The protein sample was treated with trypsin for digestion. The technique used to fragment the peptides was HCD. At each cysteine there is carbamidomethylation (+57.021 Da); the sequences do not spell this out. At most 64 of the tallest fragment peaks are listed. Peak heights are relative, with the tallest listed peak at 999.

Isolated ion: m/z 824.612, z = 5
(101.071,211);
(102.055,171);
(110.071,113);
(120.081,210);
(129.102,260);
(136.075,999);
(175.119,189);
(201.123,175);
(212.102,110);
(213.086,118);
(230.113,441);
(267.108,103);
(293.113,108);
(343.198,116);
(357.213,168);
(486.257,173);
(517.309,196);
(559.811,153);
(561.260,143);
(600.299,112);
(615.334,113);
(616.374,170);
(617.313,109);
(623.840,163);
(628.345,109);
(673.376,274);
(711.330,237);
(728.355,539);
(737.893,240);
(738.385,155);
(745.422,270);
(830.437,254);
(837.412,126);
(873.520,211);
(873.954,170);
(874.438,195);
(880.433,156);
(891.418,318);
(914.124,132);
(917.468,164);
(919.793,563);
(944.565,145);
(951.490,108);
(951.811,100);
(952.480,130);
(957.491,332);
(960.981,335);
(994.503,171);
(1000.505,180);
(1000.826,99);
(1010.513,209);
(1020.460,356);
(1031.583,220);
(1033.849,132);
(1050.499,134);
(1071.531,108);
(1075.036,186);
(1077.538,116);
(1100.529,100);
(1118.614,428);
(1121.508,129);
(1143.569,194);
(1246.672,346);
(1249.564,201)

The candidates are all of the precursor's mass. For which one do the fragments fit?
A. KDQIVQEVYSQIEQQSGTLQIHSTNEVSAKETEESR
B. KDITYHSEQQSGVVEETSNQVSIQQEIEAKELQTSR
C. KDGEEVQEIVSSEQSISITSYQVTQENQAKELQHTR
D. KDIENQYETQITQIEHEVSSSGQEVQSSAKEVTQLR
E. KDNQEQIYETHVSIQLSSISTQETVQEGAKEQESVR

D, which is KDIENQYETQITQIEHEVSSSGQEVQSSAKEVTQLR.

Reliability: confident, 99%
Ions assigned:
- 101.071: Imm-Q
- 102.055: Imm-E
- 110.071: Imm-H
- 136.075: Imm-Y
- 175.119: y1
- 201.123: internal-VT
- 212.102: internal-TQ-H2O
- 230.113: internal-TQ
- 267.108: internal-EH
- 293.113: internal-YE
- 343.198: internal-TQI
- 357.213: b3
- 486.257: b4
- 517.309: y4
- 559.811: y10²⁺
- 561.260: b9²⁺
- 600.299: b5
- 615.334: y11-NH3²⁺
- 616.374: y5
- 623.840: y11²⁺
- 673.376: y12²⁺
- 711.330: b6-NH3
- 728.355: b6
- 737.893: y13²⁺
- 745.422: y6
- 830.437: y15²⁺
- 873.520: y7
- 873.954: y16²⁺
- 891.418: b7
- 917.468: y17²⁺
- 919.793: y25³⁺
- 952.480: y18-NH3²⁺
- 957.491: y26³⁺
- 960.981: y18²⁺
- 1010.513: y19²⁺
- 1020.460: b8
- 1031.583: y9
- 1033.849: y28³⁺
- 1050.499: b17²⁺
- 1075.036: y20²⁺
- 1118.614: y10
- 1121.508: b9
- 1246.672: y11
- 1249.564: b10